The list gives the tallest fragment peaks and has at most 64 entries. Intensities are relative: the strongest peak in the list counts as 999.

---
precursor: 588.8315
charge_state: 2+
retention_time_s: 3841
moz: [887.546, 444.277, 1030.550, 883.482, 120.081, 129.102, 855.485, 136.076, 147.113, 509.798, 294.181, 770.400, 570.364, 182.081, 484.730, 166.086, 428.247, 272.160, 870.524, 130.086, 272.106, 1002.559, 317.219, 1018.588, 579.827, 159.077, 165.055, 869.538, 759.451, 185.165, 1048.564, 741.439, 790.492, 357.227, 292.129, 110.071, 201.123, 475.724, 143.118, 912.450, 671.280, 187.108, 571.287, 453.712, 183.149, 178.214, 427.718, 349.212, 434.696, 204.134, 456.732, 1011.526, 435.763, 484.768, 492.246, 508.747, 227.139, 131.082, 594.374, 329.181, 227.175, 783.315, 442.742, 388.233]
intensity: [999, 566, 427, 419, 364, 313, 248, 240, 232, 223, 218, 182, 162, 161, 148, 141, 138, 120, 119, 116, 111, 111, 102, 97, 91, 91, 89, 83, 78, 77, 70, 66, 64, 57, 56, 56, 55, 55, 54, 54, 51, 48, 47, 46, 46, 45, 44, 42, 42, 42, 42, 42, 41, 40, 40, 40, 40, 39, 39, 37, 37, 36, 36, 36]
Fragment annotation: y_1 +K 147.11, y_2 +F 294.18, y_6 790.49, y_7 +P 887.55, y_7^2 444.28, y_8 +M 1018.59, y_8^2 509.80, b_2 +GT 159.08, b_7 770.40, b_8 +I 883.48, b_9 +F 1030.55, y_1-18 129.10, y_1-17 130.09, y_7-17 870.52, y_7-17^2 435.76, b_3-18 272.11, a_2 131.08, a_8 855.49, a_9 1002.56, prec-18^2 579.83, int(PLRNI) 594.37, int(PLRNIF) 741.44, F immonium 120.08
Ranking:
1. GTMPLRNIFK (prob. 99%)
Formula: C53H89N15O13S
Share of listed intensity explained: 64%
Bond coverage: 6 of 9
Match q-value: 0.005
Protein: Very-long-chain enoyl-CoA reductase (TECR, Q9NZ01)
Position in protein: 154-163
Species: Homo sapiens
Order not fixed by the main ion series: G1-T2, L5-N7

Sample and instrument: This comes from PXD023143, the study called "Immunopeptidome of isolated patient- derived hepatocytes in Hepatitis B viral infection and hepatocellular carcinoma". The sample is from Homo sapiens. The sample: extract: HLA-I bound peptides (immunoprecipitation). The samples were not digested with a protease. Instrument: Orbitrap Fusion Lumos, HCD.